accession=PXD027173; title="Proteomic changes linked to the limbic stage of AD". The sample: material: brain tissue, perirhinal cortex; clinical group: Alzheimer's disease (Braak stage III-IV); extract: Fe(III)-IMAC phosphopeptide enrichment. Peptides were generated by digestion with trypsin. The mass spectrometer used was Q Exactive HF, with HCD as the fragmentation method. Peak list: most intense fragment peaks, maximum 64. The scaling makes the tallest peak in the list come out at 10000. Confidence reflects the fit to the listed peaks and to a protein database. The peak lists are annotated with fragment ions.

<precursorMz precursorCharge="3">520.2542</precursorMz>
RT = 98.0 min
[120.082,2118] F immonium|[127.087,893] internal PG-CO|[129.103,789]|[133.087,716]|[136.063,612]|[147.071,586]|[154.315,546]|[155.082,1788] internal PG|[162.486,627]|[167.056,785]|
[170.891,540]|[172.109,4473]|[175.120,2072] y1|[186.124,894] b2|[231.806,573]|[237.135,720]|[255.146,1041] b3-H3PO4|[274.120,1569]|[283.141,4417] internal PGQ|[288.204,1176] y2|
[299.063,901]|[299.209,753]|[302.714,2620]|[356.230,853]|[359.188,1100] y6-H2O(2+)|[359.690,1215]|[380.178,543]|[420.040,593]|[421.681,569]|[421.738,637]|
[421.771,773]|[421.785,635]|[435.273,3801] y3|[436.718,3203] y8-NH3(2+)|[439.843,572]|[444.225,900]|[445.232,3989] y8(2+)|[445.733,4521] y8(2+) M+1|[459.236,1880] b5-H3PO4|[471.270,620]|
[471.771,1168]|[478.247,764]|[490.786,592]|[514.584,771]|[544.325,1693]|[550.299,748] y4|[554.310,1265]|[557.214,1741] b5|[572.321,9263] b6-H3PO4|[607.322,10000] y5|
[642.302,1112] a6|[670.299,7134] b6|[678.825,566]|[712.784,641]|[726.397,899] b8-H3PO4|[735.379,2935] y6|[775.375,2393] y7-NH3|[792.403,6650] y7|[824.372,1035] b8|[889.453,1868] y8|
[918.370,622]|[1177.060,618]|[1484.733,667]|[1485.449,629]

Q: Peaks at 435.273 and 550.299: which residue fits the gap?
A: The spacing of 115.026 matches aspartate (D), whose residue mass is 115.027.

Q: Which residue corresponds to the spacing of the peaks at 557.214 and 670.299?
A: That is a gap of 113.085, so it matches leucine or isoleucine (L/I) (residue mass 113.084).

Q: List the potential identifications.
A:
1. KGS[+79.9663]FGLPGQGDFLR (prob. 99%)

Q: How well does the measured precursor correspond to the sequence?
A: The calculated m/z equals 520.2520; accordingly, the error equals +4.3 ppm.

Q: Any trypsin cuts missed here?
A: Missed sites: 1, after K1.